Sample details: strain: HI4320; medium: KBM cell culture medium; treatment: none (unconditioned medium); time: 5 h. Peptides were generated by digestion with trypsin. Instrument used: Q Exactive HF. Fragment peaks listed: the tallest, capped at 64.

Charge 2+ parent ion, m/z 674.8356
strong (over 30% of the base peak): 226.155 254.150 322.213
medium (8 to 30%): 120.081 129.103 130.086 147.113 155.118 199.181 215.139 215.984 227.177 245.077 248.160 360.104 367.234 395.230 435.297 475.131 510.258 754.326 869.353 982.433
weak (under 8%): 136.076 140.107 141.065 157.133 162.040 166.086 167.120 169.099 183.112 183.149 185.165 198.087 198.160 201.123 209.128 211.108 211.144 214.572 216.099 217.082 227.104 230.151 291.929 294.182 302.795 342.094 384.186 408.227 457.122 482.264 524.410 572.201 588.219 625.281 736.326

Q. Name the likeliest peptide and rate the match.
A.
#1 (+26)-INLLDEDDFTK (90%)

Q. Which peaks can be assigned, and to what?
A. 147.113 (y1 +K) | 248.160 (y2 +T) | 395.230 (y3 +F) | 510.258 (y4 +D) | 625.281 (y5 +D) | 754.326 (y6 +E) | 869.353 (y7 +D) | 982.433 (y8 +L) | 140.107 (b1 +(+26)-I) | 254.150 (b2 +N) | 367.234 (b3 +L) | 129.103 (y1-H2O) | 130.086 (y1-NH3) | 230.151 (y2-H2O) | 226.155 (a2) | 199.181 (internal LL-CO) | 217.082 (internal DE-CO) | 227.177 (internal LL) | 245.077 (internal DE) | 342.094 (internal DED-H2O) | 360.104 (internal DED) | 475.131 (internal DEDD) | 120.081 (immonium F)

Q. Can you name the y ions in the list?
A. y1, y2, y3, y4, y5, y6, y7 and y8.

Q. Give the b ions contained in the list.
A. b1, b2 and b3.

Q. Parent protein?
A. Outer membrane porin F (A0A1J0CL75, Proteus mirabilis), residues 348 to 358 (shared; other genes: 2).